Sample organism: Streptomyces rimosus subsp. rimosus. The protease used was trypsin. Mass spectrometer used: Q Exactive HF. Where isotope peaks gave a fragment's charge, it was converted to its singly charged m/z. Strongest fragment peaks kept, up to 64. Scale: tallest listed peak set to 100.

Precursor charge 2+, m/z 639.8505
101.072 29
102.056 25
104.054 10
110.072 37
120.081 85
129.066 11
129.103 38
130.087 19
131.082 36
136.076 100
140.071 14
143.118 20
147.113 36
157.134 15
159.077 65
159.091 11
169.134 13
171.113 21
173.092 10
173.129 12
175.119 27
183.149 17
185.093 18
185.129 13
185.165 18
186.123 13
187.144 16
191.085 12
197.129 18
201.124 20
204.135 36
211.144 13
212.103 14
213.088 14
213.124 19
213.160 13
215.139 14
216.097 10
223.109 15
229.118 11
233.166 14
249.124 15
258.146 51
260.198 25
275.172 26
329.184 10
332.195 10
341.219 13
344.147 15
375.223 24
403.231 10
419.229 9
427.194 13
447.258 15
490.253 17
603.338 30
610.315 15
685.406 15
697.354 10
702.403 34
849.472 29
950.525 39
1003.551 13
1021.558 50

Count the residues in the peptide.
Residues: 12.

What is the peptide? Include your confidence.
SAVATFVLDDLK - 99%

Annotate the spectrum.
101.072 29 ?
102.056 25 ?
104.054 10 ?
110.072 37 ?
120.081 85 immonium F
129.066 11 ?
129.103 38 y1-H2O
130.087 19 y1-NH3
131.082 36 a2
136.076 100 ?
140.071 14 ?
143.118 20 ?
147.113 36 y1
157.134 15 ?
159.077 65 b2
159.091 11 ?
169.134 13 ?
171.113 21 ?
173.092 10 ?
173.129 12 ?
175.119 27 ?
183.149 17 ?
185.093 18 ?
185.129 13 ?
185.165 18 ?
186.123 13 ?
187.144 16 ?
191.085 12 ?
197.129 18 ?
201.124 20 ?
204.135 36 ?
211.144 13 ?
212.103 14 ?
213.088 14 ?
213.124 19 ?
213.160 13 ?
215.139 14 ?
216.097 10 ?
223.109 15 ?
229.118 11 ?
233.166 14 ?
249.124 15 ?
258.146 51 b3
260.198 25 y2
275.172 26 ?
329.184 10 b4
332.195 10 ?
341.219 13 ?
344.147 15 internal LDD
375.223 24 y3
403.231 10 ?
419.229 9 internal VATF
427.194 13 ?
447.258 15 ?
490.253 17 y4
603.338 30 y5
610.315 15 ?
685.406 15 ?
697.354 10 ?
702.403 34 y6
849.472 29 y7
950.525 39 y8
1003.551 13 y9-H2O
1021.558 50 y9

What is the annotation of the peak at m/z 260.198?
m/z 260.198 is identified as y2, representing the last 2 residues (LK), charge 1+.